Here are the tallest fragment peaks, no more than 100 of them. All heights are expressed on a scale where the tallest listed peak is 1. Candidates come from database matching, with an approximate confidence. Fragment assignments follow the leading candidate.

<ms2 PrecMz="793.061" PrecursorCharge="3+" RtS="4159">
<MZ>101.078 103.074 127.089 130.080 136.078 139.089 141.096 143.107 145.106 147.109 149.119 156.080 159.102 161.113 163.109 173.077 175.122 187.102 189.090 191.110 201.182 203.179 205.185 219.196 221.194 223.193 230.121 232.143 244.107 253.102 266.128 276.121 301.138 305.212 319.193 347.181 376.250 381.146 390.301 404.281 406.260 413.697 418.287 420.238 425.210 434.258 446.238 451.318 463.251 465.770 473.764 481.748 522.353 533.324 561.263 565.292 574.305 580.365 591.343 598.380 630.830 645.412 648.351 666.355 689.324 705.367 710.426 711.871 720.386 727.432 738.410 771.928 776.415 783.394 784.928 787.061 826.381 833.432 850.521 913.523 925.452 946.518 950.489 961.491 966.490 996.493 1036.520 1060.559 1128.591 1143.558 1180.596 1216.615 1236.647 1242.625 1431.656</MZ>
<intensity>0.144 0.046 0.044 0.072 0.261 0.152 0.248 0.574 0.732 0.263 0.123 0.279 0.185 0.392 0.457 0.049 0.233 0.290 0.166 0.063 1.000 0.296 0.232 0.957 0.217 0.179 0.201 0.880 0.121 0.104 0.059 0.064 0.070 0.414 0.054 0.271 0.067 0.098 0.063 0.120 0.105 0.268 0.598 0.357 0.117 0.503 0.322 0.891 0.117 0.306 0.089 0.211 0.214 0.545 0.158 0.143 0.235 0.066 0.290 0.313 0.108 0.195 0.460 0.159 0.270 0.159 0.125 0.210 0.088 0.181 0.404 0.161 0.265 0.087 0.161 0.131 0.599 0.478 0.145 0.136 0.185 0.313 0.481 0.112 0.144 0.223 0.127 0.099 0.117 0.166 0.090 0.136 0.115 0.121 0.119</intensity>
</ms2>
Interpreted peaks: [(232.143, "y2"), (826.381, "y7"), (533.324, "b2"), (434.258, "b1"), (833.432, "b6"), (648.351, "b3"), (305.212, "whole tag"), (446.238, "y4"), (946.518, "b7"), (689.324, "y6"), (413.697, "y7++"), (776.415, "b5"), (175.122, "y1"), (996.493, "y9"), (925.452, "y8"), (1143.558, "y10"), (705.367, "b4"), (561.263, "y5"), (966.490, "b16++"), (1216.615, "b10-H2O"), (787.061, "parent-H2O+++"), (1431.656, "y13"), (406.260, "a1"), (1060.559, "b8")]
Best candidate: (itraq8)-EVN(deam)GAGINSSFAVHQDVN(deam)GR (99%)
Modifications: an iTRAQ 8-plex tag on the N-terminus, deamidation on N3 and deamidation on N18; Chemical formula: C93[13C]7H157N30[15N]O36; Matched intensity: 31%; Cleavages seen: 17 of 19; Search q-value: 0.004; Source protein: Acetohydroxy-acid reductoisomerase (Lalb_Chr24g0400091, A0A6A4N4E3)

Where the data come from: The study's record names Lupinus albus and Lupinus mutabilis. The study asks how sugar starvation and asparagine feeding change the proteome of lupin embryonic axes, with a focus on lipid breakdown, peroxisomes and autophagy. Embryonic axes of white lupin and Andean lupin were isolated from imbibed seeds and cultured for 96 h in the dark on Heller medium with or without 60 mM sucrose, each with or without 35 mM asparagine. Proteins were compared by multiplexed iTRAQ labelling in three independent experiments. Digestion of the proteins employed trypsin. Run on Q Exactive.